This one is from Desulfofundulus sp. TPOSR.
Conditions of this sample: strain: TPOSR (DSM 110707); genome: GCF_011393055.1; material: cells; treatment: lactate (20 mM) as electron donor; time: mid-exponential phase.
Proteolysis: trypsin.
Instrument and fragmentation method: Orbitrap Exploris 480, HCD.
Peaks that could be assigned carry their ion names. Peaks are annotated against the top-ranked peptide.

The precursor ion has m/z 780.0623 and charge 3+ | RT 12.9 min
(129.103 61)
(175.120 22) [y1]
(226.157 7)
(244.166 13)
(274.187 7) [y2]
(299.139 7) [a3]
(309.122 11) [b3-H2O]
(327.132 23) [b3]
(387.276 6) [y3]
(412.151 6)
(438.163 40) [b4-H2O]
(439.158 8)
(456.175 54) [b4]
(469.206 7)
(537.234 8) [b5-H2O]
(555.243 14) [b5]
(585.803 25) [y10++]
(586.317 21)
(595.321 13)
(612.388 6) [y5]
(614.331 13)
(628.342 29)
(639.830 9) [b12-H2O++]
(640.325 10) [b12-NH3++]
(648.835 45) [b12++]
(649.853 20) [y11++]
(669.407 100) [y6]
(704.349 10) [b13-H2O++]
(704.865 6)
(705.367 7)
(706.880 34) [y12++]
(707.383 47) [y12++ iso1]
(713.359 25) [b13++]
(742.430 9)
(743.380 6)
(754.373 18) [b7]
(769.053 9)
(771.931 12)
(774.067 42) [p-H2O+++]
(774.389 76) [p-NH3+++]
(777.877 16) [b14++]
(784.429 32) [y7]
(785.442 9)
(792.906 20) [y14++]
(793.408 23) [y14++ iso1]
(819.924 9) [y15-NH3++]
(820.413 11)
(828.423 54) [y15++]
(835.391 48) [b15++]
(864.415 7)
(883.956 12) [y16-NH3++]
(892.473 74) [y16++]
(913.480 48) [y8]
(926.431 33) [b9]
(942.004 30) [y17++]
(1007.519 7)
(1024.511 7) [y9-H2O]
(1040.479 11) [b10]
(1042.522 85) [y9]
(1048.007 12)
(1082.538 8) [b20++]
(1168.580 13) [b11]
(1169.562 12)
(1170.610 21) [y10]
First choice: [-17.0265]-QNTEVKAGDNKKEEDGPQIVR (confidence 0.99)
Modifications: cyclisation to pyroglutamate on the N-terminus
Formula: C97H160N30O37
Explained intensity: 81%
Protein: Ribosome hibernation promoting factor (hpf, A0A1M6BYM2)
Position in protein: 99-119